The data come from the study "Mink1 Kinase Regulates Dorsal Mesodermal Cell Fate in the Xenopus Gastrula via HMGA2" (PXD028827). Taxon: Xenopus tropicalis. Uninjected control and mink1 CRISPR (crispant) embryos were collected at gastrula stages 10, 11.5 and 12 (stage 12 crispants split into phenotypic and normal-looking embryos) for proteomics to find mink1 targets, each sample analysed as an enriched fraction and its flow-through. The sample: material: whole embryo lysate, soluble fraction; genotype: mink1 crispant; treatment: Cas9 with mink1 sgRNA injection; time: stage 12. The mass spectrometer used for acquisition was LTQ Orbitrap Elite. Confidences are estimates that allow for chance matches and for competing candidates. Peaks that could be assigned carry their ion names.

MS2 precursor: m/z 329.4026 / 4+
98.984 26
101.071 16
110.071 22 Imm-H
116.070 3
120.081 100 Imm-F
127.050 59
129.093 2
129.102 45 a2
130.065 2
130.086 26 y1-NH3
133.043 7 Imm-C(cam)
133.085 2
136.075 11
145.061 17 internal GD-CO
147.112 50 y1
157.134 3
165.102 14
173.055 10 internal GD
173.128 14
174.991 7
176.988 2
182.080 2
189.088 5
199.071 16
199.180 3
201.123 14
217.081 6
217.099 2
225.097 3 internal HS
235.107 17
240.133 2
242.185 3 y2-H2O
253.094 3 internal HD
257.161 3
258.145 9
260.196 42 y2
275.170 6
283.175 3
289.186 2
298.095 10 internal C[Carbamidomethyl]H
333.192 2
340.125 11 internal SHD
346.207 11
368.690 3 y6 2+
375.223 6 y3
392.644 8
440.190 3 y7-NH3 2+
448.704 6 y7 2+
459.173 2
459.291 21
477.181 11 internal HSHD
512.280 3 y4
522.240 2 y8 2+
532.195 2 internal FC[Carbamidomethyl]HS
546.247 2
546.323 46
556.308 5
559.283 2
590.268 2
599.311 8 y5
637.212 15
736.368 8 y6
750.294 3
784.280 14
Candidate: VGDFC[Carbamidomethyl]HSHDIK (confident, 99%)
Chemical formula: C56H83N17O18S; Calculated mass: 1313.5823 Da